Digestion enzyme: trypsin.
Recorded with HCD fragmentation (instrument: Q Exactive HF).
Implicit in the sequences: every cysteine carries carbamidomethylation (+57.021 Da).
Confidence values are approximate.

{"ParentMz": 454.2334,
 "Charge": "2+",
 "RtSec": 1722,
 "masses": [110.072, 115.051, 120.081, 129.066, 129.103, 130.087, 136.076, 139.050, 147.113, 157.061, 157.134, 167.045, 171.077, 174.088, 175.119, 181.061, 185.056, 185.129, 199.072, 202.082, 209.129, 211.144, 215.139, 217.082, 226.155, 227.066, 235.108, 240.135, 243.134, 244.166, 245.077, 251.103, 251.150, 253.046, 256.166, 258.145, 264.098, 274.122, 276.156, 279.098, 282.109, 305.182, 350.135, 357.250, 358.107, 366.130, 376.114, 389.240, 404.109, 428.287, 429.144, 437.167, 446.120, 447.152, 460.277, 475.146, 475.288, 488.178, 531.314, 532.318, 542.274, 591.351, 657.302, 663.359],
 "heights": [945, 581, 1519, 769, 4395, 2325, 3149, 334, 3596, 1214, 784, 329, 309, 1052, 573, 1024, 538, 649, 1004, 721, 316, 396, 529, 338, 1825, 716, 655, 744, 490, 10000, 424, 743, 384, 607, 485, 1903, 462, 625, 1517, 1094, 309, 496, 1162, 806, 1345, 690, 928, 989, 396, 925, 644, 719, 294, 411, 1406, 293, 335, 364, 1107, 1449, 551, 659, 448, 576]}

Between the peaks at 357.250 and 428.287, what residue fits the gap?
Subtraction gives 71.037, which matches the residue mass of alanine (A) (71.037).

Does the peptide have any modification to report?
No, none.

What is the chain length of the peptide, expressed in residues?
Number of residues: 8.

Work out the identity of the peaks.
- 147.113: y1
- 244.166: y2
- 357.250: y3
- 428.287: y4
- 591.351: y5
- 202.082: b2
- 129.103: y1-H2O
- 130.087: y1-NH3
- 226.155: y2-H2O
- 185.056: b2-NH3
- 174.088: a2
- 350.135: DYA internal
- 366.130: SDY internal
- 437.167: SDYA internal
- 136.076: Y immonium

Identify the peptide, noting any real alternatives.
NSDYAIPK (99%)
Probable second peptide in the scan: EDMAALEK (2+, m/z 453.72): b2 245.077, y2 276.156, y3 389.240, b4 447.152, y4 460.277, y5 531.314